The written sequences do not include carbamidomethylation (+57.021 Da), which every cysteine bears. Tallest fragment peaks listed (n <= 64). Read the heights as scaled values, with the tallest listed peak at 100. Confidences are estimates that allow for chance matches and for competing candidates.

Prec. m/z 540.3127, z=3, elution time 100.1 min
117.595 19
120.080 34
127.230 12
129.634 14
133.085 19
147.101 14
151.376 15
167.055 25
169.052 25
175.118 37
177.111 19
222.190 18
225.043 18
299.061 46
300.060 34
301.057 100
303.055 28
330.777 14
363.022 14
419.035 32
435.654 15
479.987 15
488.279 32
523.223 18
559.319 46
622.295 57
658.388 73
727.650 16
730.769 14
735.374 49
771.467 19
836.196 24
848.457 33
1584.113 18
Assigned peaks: y1 at 175.12, y4 at 488.28, b6 at 523.22, y5 at 559.32, b7 at 622.30, y6 at 658.39, b8 at 735.37, y7 at 771.47, b9 at 848.46
Interpretation: AHGADAVLLIVAALER, probability 99%
Share of listed intensity explained: 38%; Cleavages seen: 8 of 15; Source protein: Indole-3-glycerol phosphate synthase (trpC, A0A0K2GCM6); Position in protein: 137-152; Taxon: Nitrospira moscoviensis; Observed mass: 1617.916 Da; Residues the ladder does not order: A1-A6, A13-E15

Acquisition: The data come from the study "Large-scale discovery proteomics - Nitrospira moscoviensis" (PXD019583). Material from Nitrospira moscoviensis was analysed. The sample: run type: fraction series; strain: M-1; genome: NZ_CP011801.1; material: cells; medium: NOB mineral salts medium with nitrite; setting: membrane bioreactor, steady state; extract: soluble protein fraction, high pH reversed-phase fractionated; fraction: high pH fraction 7. The digestion used trypsin. Recorded on Q Exactive.